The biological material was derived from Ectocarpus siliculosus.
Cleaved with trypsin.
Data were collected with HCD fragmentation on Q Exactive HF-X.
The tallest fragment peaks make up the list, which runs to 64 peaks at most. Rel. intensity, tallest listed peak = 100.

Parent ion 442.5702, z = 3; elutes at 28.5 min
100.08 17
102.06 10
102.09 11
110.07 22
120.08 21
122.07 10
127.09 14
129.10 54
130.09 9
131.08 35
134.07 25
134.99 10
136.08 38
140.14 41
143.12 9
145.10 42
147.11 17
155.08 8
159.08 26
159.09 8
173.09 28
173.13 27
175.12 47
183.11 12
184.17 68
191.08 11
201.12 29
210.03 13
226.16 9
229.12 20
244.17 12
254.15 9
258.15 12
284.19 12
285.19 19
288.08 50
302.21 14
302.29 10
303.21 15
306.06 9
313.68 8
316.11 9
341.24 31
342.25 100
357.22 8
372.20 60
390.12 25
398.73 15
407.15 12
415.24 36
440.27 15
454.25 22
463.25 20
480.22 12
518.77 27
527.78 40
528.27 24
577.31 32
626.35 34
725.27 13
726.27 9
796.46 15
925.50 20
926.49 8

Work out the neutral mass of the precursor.
First m/z − 1.00728, then × 3: 1324.689 Da.

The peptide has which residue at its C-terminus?
R, arginine.

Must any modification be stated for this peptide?
No modifications to list.

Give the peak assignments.
175.12 is y1+, 145.10 is a2+, 527.78 is y8++, 626.35 is y4+, 577.31 is y9++, 173.09 is b2+, 518.77 is y8-H2O++, 110.07 is imm. H, 454.25 is y7-H2O++, 463.25 is y7++, 925.50 is y7+, 796.46 is y6+, 440.27 is y3+, 398.73 is y6++, 303.21 is y2+, 244.17 is a3+, 102.06 is imm. E, 254.15 is b3-H2O+, 316.11 is int(EEG), 159.09 is imm. W, 155.08 is b2-H2O+, 313.68 is y4++

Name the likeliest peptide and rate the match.
1. ATVEEGIWHKR: 0.99

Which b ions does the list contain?
b2.

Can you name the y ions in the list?
y1, y2, y3, y4, y6, y7, y8 and y9.